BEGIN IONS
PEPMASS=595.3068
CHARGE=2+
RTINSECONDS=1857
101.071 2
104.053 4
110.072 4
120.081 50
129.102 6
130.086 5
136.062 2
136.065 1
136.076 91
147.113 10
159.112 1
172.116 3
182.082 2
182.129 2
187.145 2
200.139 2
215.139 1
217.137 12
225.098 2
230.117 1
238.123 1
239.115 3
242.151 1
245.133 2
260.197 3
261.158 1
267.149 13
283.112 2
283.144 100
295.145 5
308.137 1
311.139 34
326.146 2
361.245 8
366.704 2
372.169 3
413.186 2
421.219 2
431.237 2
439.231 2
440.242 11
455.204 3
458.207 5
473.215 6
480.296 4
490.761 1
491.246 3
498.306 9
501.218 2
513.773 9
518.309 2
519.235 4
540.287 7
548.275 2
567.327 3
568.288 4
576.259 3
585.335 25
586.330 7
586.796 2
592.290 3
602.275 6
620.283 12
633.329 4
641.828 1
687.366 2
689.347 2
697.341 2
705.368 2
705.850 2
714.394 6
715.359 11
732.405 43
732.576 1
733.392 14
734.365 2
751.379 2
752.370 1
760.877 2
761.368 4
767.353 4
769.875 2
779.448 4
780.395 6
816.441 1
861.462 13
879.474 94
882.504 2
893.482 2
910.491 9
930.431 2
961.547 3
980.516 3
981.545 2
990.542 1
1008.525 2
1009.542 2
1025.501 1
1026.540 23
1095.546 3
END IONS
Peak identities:
147.113  y1
260.197  y2
361.245  y3
498.306  y4
585.335  y5
732.405  y6
366.704  y6^2
879.474  y7
440.242  y7^2
1026.540  y8
513.773  y8^2
311.139  b2
458.207  b3
129.102  y1-H2O
130.086  y1-NH3
480.296  y4-H2O
567.327  y5-H2O
714.394  y6-H2O
861.462  y7-H2O
431.237  y7-H2O^2
1008.525  y8-H2O
1025.501  b8-H2O
283.144  a2
586.796  precursor-NH3^2
187.145  internal TI-CO
215.139  internal TI
225.098  internal SH
239.115  internal HT
267.149  internal FF-CO
295.145  internal FF
308.137  internal SHT-H2O
326.146  internal SHT
372.169  internal FSH
439.231  internal SHTI
473.215  internal FSHT
519.235  internal FFSH
110.072  imm H
120.081  imm F
136.076  imm Y
Interpretation: YFFFSHTIK
ID confidence: 0.99
Other contenders: none
Mods: none | Formula: C61H80N12O13 | Intensity explained: 76% | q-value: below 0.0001 | Protein's organism: Cellulophaga lytica | Measured neutral mass: 1188.599 Da | Residues whose order the peaks leave open: none
Looks chimeric with: MLQESVDSLFDNTRK [z=3] - b2 245.133, y4 518.309, y5 633.329, y7 893.482, y8 980.516, y9 1095.546

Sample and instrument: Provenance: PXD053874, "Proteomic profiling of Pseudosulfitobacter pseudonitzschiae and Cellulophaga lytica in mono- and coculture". The study covers Cellulophaga lytica and Pseudosulfitobacter pseudonitzschiae. Sample conditions: material: cells from agar colonies; medium: RMAR agar (1.2% agar). The protein sample was treated with trypsin for digestion. The instrument was Orbitrap Exploris 480, and the fragmentation method was HCD.